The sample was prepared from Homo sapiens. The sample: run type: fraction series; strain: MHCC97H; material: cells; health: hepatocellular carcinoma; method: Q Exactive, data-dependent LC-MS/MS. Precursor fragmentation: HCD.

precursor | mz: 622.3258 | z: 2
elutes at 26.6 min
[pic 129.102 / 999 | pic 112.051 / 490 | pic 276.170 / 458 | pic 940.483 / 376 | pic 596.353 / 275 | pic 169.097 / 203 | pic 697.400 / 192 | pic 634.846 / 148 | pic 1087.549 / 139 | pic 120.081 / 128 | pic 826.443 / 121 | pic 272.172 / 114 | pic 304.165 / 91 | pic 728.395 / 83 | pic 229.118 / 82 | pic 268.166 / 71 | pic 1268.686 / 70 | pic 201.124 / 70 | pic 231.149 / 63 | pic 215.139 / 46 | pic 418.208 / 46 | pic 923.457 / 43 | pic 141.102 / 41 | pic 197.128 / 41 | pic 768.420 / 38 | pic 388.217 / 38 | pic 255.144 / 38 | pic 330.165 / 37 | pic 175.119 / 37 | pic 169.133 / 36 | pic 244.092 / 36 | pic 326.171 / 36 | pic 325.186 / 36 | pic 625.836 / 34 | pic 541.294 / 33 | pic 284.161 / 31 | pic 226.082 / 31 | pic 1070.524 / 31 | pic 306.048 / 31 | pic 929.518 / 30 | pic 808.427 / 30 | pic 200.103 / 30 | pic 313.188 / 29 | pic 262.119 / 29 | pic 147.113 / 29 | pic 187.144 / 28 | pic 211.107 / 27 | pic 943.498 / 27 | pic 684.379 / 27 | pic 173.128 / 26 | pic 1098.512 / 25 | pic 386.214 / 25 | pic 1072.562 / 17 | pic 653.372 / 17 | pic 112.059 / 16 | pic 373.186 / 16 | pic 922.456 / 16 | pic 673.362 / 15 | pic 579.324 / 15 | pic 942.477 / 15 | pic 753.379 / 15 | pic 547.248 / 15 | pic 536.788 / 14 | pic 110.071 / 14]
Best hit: [+43.0058]-IFNETPINPR
ID confidence: 99%
Other possibilities: none
Modifications: carbamylation on the N-terminus; Molecular formula: C55H86N16O17; Monoisotopic mass: 1242.6357 Da; Error: +1.1 ppm; Backbone bonds with an ion: 8 of 9; Source protein: Coatomer subunit gamma-2 (COPG2, Q9UBF2); Location: 33-42; Observed mass: 1242.637 Da; Residues whose order the peaks leave open: P6-I7
Annotation:
imm. F: 120.081
a1+: 129.102
y1+: 175.119
NE-H2O internal: 226.082
NE internal: 244.092
y2-NH3+: 255.144
FN internal: 262.119
y2+: 272.172
a2+: 276.170
b2+: 304.165
PIN internal: 325.186
y3+: 386.214
b3+: 418.208
b4+: 547.248
y5-NH3+: 579.324
y5+: 596.353
y6+: 697.400
y7-H2O+: 808.427
y7+: 826.443
y8-NH3+: 923.457
y8+: 940.483
y9-NH3+: 1070.524
y9+: 1087.549